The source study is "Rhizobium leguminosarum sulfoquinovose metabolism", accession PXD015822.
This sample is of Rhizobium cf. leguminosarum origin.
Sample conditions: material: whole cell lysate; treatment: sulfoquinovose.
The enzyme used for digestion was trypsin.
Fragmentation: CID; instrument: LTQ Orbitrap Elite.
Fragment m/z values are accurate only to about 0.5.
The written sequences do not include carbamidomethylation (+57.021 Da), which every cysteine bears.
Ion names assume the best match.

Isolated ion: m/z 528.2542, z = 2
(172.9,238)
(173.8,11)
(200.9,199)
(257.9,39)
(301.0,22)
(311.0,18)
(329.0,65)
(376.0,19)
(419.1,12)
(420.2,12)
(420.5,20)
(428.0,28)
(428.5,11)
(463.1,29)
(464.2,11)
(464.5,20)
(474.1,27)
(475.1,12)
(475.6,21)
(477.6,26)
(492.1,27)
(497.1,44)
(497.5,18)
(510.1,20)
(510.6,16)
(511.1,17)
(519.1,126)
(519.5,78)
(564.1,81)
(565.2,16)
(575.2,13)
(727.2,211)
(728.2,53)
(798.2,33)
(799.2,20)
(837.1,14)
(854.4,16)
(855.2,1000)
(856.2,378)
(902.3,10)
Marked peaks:
| m/z | ion |
|---|---|
| 376.0 | y4 |
| 463.1 | y5 |
| 564.1 | y6 |
| 727.2 | y7 |
| 798.2 | y8 |
| 855.2 | y9 |
| 428.0 | y9(2+) |
| 477.6 | y10(2+) |
| 200.9 | b2 |
| 257.9 | b3 |
| 329.0 | b4 |
| 492.1 | b5 |
| 474.1 | b5-H2O |
| 172.9 | a2 |
| 519.1 | p-H2O(2+) |
| 464.2 | y5 M+1 |
| 475.1 | b5-H2O M+1 |
| 565.2 | y6 M+1 |
| 728.2 | y7 M+1 |
| 799.2 | y8 M+1 |
| 856.2 | y9 M+1 |
Assignment: TVGAYTSGGDK, probability 99%
Chemical formula: C44H70N12O18
Precursor error: +0.7 ppm
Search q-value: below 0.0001
Order taken from the database: G8-K11